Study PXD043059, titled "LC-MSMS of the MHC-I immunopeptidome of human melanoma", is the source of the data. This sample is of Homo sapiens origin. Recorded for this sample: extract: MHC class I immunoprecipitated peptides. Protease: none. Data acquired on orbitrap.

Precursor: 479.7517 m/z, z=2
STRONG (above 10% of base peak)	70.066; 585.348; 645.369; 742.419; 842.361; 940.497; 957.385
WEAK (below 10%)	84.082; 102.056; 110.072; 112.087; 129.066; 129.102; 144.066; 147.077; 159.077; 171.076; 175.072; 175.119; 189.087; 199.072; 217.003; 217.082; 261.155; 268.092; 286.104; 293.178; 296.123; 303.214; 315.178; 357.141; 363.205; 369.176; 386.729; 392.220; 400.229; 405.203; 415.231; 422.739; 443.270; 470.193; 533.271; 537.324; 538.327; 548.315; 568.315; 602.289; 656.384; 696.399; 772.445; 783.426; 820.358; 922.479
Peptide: ESPPGSTKR - confident, 99%
Modified residues: none; Molecular formula: C39H67N13O15; Precursor mass error: +0.9 ppm; Matched intensity: 56%; Bonds covered: 6 of 8; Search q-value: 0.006; Order taken from the database: G5-T7
Fragment matches: 70.066 [immonium P]; 84.082 [immonium K-NH3]; 102.056 [a1]; 112.087 [immonium R-NH3]; 175.119 [y1]; 189.087 [a2]; 199.072 [b2-H2O]; 217.082 [b2]; 296.123 [b3-H2O]; 303.214 [y2]; 363.205 [y7-NH3++]; 415.231 [y8++]; 548.315 [y5]; 645.369 [y6]; 742.419 [y7]